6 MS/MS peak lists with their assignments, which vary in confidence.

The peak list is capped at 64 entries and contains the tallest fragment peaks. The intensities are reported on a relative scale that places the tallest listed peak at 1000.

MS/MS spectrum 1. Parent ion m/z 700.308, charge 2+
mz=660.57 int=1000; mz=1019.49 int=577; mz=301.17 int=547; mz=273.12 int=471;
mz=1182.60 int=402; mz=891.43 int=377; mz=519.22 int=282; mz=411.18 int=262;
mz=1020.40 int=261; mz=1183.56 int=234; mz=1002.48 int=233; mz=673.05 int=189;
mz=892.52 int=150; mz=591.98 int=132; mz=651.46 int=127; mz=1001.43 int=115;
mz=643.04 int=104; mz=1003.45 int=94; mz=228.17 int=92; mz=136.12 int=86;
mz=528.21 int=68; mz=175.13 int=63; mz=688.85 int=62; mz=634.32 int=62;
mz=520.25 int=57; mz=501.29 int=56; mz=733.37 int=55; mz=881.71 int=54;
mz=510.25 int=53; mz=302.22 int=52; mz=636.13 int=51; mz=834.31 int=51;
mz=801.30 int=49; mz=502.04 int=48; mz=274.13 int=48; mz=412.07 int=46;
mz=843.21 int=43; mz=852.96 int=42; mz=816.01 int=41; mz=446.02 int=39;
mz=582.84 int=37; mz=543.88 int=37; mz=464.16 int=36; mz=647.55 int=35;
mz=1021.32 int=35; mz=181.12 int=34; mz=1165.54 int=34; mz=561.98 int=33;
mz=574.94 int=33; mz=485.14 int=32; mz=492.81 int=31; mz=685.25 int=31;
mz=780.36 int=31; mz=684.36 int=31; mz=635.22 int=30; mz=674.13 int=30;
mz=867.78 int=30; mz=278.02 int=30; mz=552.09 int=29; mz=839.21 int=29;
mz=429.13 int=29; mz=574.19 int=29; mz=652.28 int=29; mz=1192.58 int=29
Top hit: HY(+79.97)QGTVDKLCR, probability 90% / HYQGT(+79.97)VDKLCR, probability 10%
Same sequence; the site is what is uncertain.
Molecular formula: C56H91N18O20PS
Bonds covered: 7 of 10
Organism: Rattus norvegicus
Order not fixed by the main ion series: H1-Y2, G4-T5, K8-L9
Assigned peaks for the leading candidate: 1019.49 y9+, 891.43 y8+, 519.22 y4+, 1020.40 y9+ isotope, 1002.48 y9-NH3+, 892.52 y8+ isotope, 1001.43 y9-H2O+, 1003.45 y9-NH3+ isotope, 175.13 y1+, 634.32 y5+, 520.25 y4+ isotope, 733.37 y6+, 510.25 y9++, 635.22 y5+ isotope, 278.02 y2+

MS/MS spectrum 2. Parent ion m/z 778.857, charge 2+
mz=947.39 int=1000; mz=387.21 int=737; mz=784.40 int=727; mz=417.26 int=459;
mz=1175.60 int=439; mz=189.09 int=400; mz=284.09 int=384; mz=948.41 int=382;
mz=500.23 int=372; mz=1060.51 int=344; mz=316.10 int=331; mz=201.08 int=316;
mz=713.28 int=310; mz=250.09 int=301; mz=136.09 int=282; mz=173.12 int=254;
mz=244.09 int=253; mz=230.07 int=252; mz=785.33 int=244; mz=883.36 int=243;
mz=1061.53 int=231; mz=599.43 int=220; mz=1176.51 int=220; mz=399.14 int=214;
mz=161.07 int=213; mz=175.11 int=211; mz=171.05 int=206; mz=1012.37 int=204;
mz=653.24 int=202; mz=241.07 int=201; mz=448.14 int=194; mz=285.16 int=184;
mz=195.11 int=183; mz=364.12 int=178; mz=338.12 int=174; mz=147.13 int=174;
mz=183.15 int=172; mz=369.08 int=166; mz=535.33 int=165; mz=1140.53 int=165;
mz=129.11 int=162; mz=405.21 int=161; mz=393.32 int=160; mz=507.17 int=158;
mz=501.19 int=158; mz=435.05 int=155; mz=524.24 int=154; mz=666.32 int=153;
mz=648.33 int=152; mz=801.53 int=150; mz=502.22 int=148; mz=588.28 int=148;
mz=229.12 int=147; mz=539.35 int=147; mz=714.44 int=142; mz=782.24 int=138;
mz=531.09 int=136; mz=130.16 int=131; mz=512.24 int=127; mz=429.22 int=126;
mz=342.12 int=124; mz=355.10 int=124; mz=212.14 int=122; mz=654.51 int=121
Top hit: TS(+79.97)LDLYANVIHCK, probability 45% / T(+79.97)SLDLYANVIHCK, probability 45%
Same sequence; the site is what is uncertain.
Organism: Rattus norvegicus
Assigned peaks for the leading candidate: 947.39 y8+, 387.21 y3+, 784.40 y7+, 1175.60 y10+, 284.09 b3-H3PO4+, 948.41 y8+ isotope, 500.23 y4+, 1060.51 y9+, 713.28 y6+, 250.09 y2+, 136.09 Imm-Y, 785.33 y7+ isotope, 1061.53 y9+ isotope, 599.43 y5+, 1176.51 y10+ isotope, 399.14 b4-H3PO4+, 171.05 b2-H3PO4+, 241.07 a2+, 364.12 b3-H2O+, 147.13 y1+, 369.08 y3-H2O+, 129.11 y1-H2O+, 501.19 y4+ isotope, 588.28 y10++, 714.44 y6+ isotope, 512.24 b5-H3PO4+

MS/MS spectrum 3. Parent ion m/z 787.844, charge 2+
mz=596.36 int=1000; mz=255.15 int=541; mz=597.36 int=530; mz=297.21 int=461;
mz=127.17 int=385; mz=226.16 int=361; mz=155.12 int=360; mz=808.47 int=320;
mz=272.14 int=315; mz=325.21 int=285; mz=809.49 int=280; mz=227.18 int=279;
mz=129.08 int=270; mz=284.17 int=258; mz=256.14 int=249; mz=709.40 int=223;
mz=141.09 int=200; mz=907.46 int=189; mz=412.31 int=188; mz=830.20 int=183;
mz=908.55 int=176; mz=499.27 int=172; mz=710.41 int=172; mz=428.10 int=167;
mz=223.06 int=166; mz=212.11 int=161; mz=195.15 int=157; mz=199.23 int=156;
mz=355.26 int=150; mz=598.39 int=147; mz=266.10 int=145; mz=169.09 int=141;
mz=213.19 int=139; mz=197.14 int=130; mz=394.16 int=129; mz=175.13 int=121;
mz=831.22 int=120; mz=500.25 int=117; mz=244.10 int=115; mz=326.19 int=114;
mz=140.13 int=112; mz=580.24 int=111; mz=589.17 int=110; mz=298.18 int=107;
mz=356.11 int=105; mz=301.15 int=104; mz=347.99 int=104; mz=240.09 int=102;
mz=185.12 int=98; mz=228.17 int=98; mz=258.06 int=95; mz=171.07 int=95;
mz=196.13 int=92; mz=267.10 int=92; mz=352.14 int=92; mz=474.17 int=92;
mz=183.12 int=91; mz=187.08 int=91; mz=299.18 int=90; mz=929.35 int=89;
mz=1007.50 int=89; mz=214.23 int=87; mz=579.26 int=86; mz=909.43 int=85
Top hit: RN(+0.98)LS(+79.97)S(+79.97)EEVARPR, probability 45% / RNLS(+79.97)S(+79.97)EEVARPR at M+1, probability 45%
A deamidated peptide is hard to tell from a heavier isotope of the unmodified one.
Organism: Rattus norvegicus
Assigned peaks for the leading candidate: 255.15 b2-NH3+ or y2-NH3+, 272.14 y2+ or b2+, 129.08 a1+, 830.20 b6-H2O+, 499.27 y4+, 428.10 y3+, 175.13 y1+, 244.10 a2+

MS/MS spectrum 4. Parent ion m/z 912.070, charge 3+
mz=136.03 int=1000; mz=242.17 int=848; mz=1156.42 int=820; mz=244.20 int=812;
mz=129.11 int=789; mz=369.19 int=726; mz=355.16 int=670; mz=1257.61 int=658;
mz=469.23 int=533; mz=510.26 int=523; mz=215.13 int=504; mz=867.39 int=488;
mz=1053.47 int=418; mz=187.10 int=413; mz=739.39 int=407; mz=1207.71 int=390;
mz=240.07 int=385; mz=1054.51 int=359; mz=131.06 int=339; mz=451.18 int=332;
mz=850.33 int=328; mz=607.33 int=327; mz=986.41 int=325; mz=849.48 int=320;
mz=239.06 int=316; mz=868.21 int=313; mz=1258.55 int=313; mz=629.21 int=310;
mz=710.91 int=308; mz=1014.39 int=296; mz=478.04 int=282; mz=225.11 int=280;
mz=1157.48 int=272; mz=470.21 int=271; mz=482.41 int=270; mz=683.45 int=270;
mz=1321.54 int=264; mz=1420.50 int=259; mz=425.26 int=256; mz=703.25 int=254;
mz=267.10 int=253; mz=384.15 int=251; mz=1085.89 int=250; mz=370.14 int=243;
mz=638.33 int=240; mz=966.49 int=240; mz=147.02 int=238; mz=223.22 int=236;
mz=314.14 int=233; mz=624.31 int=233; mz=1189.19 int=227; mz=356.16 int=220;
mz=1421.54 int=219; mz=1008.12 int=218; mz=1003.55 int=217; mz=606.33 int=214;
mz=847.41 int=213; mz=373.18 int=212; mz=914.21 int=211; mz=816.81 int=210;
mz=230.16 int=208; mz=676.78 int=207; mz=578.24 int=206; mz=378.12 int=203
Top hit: IQKVDVY(+79.97)DEGSYTCSVQTQHEPK, probability 60% / IQKVDVYDEGS(+79.97)YTCSVQTQHEPK, probability 40%
Same sequence; the site is what is uncertain.
Organism: Rattus norvegicus
Assigned peaks for the leading candidate: 136.03 Imm-Y, 242.17 b2+, 1156.42 y10+, 244.20 y2+, 129.11 y1-H2O+, 1257.61 y11+, 469.23 b4+, 510.26 y4+, 867.39 y7+, 1053.47 y9+, 187.10 y3++, 739.39 y6+, 868.21 y7+ isotope, 1258.55 y11+ isotope, 629.21 y11++, 710.91 y12++, 225.11 b2-NH3+, 1157.48 y10+ isotope, 683.45 b6+, 638.33 y5+, 966.49 y8+, 147.02 y1+, 847.41 y15++, 373.18 y3+

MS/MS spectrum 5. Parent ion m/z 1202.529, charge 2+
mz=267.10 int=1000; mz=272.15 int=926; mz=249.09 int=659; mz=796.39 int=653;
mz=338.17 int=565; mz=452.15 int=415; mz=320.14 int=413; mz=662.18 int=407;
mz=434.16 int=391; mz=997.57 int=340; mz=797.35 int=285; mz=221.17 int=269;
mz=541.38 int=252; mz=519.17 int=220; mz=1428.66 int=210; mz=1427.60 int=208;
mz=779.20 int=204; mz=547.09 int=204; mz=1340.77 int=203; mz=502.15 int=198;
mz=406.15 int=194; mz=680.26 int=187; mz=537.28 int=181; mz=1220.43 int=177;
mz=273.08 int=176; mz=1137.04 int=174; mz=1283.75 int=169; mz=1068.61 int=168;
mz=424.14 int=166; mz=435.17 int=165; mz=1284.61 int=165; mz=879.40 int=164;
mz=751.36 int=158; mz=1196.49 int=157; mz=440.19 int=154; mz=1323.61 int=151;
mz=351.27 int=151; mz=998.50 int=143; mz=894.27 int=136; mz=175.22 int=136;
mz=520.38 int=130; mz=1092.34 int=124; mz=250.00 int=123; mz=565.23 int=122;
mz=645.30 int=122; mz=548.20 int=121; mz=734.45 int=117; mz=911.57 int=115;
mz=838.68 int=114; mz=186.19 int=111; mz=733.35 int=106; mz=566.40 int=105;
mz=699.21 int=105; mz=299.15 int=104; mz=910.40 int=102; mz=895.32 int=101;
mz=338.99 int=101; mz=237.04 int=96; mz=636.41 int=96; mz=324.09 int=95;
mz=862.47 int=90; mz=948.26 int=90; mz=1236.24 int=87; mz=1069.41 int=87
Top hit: EHANIDAQSGSQASNPSATVS(+79.97)PR, probability 70% / EHANIDAQSGSQASNPS(+79.97)ATVSPR, probability 20%
Same sequence; the site is what is uncertain.
Organism: Rattus norvegicus
Assigned peaks for the leading candidate: 267.10 b2+, 272.15 y2+, 249.09 b2-H2O+, 796.39 y8-H3PO4+, 338.17 b3+, 452.15 b4+, 320.14 b3-H2O+, 662.18 b6-H2O+, 434.16 b4-H2O+, 997.57 y10-H3PO4+, 797.35 y7+, 541.38 y5-H3PO4+, 1428.66 y15-H3PO4+ isotope, 1427.60 y15-H3PO4+, 680.26 b6+, 537.28 a5+, 1220.43 b12-H2O+, 1068.61 y11-H3PO4+, 424.14 a4+, 879.40 b8+, 751.36 b7+, 1196.49 y12-H3PO4+, 440.19 y4-H3PO4+, 998.50 y10-H3PO4+ isotope, 894.27 y8+, 175.22 y1+, 565.23 b5+, 733.35 b7-H2O+, 910.40 y9-H3PO4+

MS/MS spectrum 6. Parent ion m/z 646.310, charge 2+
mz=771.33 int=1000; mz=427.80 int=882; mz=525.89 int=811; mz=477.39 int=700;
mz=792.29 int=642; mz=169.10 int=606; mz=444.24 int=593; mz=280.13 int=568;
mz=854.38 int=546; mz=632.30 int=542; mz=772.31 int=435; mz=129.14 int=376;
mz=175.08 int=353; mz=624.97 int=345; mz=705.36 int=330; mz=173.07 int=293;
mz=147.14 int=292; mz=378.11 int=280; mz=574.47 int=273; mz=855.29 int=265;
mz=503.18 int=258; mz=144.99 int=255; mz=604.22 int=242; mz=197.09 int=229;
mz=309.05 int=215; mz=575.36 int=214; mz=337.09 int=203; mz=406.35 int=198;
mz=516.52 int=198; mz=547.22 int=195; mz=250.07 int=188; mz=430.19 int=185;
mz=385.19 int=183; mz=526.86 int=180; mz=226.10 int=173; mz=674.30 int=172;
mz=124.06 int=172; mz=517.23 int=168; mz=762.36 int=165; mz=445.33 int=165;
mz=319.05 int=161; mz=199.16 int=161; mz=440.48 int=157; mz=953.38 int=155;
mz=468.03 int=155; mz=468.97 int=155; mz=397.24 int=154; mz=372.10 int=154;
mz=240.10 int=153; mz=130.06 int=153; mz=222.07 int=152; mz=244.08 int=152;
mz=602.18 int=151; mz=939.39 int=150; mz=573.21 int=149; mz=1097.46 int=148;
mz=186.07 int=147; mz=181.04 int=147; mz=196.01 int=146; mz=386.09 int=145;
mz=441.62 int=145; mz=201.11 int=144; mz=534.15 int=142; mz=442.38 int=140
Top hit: no reliable match

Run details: Sample organism: Rattus norvegicus. Instrument: Orbitrap Fusion Lumos. Fragment masses are of low resolution, good to about 0.5 m/z.